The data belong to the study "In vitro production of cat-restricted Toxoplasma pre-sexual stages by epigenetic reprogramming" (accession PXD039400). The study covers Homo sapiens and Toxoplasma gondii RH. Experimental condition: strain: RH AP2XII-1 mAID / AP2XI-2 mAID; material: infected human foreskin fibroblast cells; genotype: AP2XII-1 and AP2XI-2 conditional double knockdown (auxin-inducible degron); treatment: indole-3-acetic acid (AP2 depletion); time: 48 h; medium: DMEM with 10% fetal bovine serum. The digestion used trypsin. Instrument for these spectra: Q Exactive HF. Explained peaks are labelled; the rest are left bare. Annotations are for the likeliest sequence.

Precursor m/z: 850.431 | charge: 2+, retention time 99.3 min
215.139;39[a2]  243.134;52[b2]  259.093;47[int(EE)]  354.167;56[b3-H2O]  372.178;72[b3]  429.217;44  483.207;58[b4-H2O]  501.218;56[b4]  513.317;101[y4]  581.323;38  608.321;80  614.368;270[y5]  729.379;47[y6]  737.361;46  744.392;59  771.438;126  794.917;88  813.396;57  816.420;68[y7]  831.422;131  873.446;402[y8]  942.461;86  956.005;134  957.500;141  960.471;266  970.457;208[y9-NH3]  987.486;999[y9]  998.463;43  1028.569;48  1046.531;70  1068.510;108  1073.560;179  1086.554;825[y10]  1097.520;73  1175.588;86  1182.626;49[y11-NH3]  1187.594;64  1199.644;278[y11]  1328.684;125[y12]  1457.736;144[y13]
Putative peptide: ELEELVNGSDTPQIR, probability 99%
Formula: C71H118N20O28 | Bonds covered: 10 of 14 | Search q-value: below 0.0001 | Protein match: Myosin heavy chain, putative (BN1205_040020, B9QL03) | Location: 519-533 | Organism: Toxoplasma gondii | Measured neutral mass: 1698.847 Da | Order not fixed by the main ion series: E1-L2, P12-R15